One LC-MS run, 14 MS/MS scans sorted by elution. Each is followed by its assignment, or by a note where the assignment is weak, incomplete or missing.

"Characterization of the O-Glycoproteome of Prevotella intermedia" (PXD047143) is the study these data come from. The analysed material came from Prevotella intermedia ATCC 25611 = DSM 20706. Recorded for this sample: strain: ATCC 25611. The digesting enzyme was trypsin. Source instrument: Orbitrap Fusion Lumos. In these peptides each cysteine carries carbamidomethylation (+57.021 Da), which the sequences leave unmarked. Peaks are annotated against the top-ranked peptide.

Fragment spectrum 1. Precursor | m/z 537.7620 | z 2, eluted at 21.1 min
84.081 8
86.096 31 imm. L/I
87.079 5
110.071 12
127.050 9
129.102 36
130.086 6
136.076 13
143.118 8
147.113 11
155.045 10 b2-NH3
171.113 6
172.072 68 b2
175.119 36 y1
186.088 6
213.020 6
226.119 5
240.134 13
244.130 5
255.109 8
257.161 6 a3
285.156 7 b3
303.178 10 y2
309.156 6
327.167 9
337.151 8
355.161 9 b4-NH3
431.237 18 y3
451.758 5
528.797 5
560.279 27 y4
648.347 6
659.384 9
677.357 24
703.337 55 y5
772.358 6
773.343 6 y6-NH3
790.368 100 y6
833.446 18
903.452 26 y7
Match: GNLSE[Methyl]EQQR (90%)
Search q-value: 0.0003; Order not shown by the fragments: G1-N2

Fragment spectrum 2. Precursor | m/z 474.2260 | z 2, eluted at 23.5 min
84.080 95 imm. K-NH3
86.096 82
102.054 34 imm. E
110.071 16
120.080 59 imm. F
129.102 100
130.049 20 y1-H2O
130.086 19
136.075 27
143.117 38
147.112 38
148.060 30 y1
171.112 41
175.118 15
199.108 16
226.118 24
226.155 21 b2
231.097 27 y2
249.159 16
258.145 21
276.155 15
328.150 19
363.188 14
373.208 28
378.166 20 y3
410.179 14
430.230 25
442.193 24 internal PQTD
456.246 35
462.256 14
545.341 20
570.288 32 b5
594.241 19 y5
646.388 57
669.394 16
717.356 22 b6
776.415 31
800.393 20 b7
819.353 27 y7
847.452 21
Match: KPQTDFT[Dehydrated]E (80%); else KPQTDFTE[Dehydrated] (10%)

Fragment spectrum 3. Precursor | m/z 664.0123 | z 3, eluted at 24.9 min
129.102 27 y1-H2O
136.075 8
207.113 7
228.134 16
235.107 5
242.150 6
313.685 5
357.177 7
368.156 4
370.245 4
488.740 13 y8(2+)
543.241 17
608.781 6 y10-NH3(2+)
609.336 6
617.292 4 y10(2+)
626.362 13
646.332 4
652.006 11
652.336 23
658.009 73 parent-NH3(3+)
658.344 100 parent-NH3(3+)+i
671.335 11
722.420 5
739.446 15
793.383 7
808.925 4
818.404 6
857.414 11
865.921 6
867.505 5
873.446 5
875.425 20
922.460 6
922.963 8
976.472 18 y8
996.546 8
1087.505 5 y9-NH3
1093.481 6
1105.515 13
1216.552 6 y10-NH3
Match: TNKDAIIEQRDWVGTDK via the M+1 peak (25%); else RWSDGLHQAVEAKEHVK (10%)

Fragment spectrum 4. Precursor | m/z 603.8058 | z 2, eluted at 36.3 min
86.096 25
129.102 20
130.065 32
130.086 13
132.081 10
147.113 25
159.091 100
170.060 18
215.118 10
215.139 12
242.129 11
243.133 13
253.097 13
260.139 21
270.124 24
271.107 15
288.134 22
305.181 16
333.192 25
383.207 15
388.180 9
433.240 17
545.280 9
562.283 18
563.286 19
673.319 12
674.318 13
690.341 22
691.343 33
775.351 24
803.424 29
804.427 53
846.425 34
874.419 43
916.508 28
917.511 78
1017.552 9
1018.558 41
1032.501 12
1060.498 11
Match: no peptide assigned

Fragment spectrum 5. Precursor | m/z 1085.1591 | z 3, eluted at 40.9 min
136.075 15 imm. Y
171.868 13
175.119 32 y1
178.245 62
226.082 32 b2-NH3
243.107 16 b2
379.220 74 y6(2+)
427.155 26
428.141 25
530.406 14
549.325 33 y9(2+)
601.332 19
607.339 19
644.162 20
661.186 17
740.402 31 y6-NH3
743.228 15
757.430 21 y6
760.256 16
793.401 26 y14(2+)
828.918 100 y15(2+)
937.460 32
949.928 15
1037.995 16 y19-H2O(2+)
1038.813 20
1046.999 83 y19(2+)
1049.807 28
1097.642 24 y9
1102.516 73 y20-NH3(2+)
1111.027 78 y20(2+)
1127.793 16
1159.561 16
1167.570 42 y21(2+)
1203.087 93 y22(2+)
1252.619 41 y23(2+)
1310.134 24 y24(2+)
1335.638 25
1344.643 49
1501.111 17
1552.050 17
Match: QNNDCDVAIQGYTDASGNDDINIPLSERR via the M+3 peak (55%); else QNN[Deamidated]DCDVAIQGYTDASGNDDINIPLSERR via the M+2 peak (25%); else QN[Deamidated]NDCDVAIQGYTDASGNDDINIPLSERR via the M+2 peak (10%)

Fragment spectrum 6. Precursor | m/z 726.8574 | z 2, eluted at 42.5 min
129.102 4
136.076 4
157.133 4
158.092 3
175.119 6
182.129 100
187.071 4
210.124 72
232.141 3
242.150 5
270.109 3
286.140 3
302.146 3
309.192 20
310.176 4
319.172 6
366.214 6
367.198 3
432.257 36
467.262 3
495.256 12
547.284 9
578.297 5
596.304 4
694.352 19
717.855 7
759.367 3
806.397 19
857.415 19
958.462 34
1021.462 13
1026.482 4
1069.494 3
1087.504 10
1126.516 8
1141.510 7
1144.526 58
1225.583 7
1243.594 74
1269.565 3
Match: no reliable match

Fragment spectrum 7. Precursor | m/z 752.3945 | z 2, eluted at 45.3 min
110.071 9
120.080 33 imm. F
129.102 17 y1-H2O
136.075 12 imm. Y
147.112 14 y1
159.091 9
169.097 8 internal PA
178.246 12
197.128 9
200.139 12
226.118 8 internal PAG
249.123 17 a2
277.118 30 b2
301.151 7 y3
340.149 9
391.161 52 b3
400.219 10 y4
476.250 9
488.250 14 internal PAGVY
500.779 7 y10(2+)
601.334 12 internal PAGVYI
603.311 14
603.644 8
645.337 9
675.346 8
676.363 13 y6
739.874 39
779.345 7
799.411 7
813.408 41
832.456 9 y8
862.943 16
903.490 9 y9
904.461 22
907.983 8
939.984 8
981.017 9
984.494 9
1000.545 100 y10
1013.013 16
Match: FENLPAGVYIVN[Ammonia-loss]GK (70%)

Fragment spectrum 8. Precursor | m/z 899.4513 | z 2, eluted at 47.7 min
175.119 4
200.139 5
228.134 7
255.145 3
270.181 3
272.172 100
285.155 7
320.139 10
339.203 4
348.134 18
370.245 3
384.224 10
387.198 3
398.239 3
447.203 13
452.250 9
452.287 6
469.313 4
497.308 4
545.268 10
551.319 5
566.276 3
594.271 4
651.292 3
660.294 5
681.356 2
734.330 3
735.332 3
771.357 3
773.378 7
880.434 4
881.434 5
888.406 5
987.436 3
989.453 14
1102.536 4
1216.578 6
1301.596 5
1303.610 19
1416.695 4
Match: no confident match

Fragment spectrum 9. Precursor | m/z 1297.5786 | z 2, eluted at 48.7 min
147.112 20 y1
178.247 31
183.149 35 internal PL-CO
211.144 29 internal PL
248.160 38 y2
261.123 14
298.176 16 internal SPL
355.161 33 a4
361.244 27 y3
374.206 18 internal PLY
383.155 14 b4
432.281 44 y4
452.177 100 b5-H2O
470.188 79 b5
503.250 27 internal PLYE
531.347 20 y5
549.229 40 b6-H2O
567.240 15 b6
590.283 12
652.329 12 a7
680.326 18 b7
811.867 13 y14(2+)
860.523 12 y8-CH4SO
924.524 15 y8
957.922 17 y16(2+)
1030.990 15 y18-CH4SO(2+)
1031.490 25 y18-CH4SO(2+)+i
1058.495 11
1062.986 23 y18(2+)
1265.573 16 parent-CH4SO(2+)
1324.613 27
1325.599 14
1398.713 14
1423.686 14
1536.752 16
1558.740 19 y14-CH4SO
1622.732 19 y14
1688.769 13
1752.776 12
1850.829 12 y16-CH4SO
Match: [Glu->pyro-Glu]-EGDVSPLYECGDNDHFM[Oxidation]VVALTK (75%)

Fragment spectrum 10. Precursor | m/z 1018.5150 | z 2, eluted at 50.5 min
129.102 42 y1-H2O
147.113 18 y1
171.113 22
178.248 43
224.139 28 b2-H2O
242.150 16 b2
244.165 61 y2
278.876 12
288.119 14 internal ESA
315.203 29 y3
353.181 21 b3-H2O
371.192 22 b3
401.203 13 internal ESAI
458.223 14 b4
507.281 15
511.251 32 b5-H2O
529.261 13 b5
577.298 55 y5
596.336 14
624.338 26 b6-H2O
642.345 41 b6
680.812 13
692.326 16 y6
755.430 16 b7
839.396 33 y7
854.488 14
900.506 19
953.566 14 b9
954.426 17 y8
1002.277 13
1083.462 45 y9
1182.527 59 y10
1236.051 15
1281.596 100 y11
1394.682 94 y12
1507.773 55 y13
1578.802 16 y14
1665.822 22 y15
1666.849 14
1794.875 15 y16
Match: [Acetyl]-AKESAIIVVEDFDFDAPK (55%); else AK[Acetyl]ESAIIVVEDFDFDAPK (35%)

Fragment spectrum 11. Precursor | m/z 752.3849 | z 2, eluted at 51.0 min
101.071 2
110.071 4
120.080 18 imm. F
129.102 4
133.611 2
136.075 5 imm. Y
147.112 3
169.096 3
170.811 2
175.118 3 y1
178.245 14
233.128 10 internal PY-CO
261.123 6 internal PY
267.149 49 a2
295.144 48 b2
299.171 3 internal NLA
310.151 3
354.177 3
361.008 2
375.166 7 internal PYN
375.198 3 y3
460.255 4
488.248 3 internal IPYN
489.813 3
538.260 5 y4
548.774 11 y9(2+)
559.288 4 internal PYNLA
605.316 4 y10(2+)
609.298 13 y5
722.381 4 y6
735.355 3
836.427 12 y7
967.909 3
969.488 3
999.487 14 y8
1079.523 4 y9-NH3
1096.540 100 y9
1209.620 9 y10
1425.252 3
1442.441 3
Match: FFIPYNLAYGE[Methyl]R (90%)
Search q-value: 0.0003; Order not shown by the fragments: G10-E11

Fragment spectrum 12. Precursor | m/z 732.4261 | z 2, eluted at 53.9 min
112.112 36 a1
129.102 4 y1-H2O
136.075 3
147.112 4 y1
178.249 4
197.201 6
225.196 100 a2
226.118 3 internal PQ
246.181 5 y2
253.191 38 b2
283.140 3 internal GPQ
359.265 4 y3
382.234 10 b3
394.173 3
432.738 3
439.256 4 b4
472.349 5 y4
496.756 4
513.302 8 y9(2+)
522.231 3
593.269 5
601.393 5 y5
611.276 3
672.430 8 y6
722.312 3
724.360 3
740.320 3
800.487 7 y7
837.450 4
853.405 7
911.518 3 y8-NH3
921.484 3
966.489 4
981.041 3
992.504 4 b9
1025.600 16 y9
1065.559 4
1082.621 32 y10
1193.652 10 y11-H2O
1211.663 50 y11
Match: [Delta:H(2)C(2)]-IIEGPQQAEILVK (65%)

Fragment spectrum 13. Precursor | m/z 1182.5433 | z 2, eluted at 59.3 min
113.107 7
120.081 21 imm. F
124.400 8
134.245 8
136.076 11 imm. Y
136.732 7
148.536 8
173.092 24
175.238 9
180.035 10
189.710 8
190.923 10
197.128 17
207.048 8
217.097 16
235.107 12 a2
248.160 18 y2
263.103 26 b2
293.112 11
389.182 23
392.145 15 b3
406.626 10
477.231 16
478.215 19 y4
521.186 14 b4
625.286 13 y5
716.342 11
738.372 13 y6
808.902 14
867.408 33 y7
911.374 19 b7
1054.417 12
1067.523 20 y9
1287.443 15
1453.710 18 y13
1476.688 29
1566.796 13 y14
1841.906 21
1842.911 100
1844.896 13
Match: FDEEYNLGDTITVELFN[Deamidated]DTK (90%)
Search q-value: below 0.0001; Order not shown by the fragments: F1-D2, Y5-N6, G8-I11, T12-V13, N17-D18, T19-K20

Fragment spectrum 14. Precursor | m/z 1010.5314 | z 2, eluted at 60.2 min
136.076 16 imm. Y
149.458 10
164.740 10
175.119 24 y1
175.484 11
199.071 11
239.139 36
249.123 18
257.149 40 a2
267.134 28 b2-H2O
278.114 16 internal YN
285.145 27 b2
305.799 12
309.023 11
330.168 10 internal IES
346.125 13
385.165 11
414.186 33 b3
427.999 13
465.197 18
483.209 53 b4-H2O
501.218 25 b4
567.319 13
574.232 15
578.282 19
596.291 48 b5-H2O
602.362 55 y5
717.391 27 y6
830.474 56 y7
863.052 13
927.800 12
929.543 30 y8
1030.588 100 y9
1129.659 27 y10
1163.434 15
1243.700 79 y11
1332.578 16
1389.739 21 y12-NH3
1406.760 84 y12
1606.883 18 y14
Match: [Acetyl]-EIESLYNVTVLDVNTIR (85%)
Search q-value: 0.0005; Order not shown by the fragments: E1-I2, V13-I16